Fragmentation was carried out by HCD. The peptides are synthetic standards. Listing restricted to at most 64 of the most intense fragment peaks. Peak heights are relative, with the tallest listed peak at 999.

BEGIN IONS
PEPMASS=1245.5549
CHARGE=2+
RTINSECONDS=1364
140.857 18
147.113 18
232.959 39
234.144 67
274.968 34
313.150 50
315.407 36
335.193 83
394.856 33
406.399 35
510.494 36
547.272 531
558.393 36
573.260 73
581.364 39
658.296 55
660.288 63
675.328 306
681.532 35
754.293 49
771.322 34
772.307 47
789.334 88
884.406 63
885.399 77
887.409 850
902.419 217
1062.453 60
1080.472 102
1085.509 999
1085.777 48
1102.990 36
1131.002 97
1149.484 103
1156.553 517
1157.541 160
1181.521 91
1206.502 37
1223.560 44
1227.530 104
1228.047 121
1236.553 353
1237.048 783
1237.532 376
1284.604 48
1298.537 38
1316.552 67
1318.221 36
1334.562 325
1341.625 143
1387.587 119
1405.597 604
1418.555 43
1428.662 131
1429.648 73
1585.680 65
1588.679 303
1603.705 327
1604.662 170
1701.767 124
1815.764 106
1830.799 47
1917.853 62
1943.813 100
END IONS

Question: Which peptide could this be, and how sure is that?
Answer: GATTQNSEIC[Carbamidomethyl]SGQAPTPDQPDTSK (prob. 0.99)

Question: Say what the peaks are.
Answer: y1 = 147.11; y2 = 234.14; y3 = 335.19; y5 = 547.27; y6 = 675.33; y8 = 887.41; y10 = 1085.51; y11 = 1156.55; y12 = 1284.60; y13 = 1341.63; y14 = 1428.66; y15 = 1588.68; y16 = 1701.77; y17 = 1830.80; y18 = 1917.85; y20²⁺ = 1080.47; y21²⁺ = 1131.00; y22²⁺ = 1181.52; b6 = 573.26; b7 = 660.29; b8 = 789.33; b9 = 902.42; b10 = 1062.45; b11 = 1149.48; b12 = 1206.50; b13 = 1334.56; b14 = 1405.60; b16 = 1603.71; b18 = 1815.76; b19 = 1943.81; y6-NH3 = 658.30; b4-H2O = 313.15; b8-H2O = 771.32; b8-NH3 = 772.31; b9-H2O = 884.41; b9-NH3 = 885.40; b13-H2O = 1316.55; b14-H2O = 1387.59; b16-H2O = 1585.68; parent-H2O²⁺ = 1236.55; parent-NH3²⁺ = 1237.05

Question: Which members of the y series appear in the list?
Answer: y1, y2, y3, y5, y6, y8, y10, y11, y12, y13, y14, y15, y16, y17, y18, y20, y21 and y22.

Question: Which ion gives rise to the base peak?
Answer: For m/z 1085.509, the assignment is y10: the last 10 residues (PTPDQPDTSK), charge 1+.